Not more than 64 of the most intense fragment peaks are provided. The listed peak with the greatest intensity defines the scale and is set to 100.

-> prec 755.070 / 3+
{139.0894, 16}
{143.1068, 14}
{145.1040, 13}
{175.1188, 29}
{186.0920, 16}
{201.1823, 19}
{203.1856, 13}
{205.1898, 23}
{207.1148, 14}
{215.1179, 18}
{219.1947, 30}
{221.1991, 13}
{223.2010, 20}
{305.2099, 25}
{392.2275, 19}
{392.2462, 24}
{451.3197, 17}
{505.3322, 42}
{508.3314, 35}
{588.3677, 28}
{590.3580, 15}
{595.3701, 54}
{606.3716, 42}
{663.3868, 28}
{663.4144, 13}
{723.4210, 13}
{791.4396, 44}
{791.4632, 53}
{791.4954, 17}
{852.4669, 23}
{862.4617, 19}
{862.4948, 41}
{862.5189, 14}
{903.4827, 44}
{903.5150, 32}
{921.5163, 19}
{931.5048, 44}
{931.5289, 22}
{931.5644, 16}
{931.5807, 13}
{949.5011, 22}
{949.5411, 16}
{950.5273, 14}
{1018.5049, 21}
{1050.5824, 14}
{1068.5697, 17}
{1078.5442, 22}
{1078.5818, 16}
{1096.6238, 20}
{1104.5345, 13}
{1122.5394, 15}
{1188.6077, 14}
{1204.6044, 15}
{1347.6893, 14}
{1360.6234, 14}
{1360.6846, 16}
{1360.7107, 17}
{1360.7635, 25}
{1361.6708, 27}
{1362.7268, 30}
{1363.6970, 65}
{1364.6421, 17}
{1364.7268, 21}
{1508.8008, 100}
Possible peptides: {"(+304.21)-SLTGQASFVDTEQSGK(+304.21)": "99%"}
Calculated monoisotopic mass: 2262.1953 Da | Backbone bonds with an ion: 12 of 15 | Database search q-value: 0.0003
Peak assignments: [(305.21, "whole tag"), (392.25, "b1"), (451.32, "y1"), (505.33, "b2"), (508.33, "y2"), (588.37, "b3-H2O"), (595.37, "y3"), (606.37, "b3"), (663.39, "b4"), (723.42, "y4"), (791.46, "b5"), (852.47, "y5"), (862.49, "b6"), (931.50, "b7-H2O"), (949.54, "b7"), (1078.58, "b8-H2O")]

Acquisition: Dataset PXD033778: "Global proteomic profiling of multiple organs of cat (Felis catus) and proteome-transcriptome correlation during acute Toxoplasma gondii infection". The sample derives from Felis catus. Experimental condition: time: 7 days post-infection. Digestion: trypsin. MS/MS acquired on TripleTOF 5600.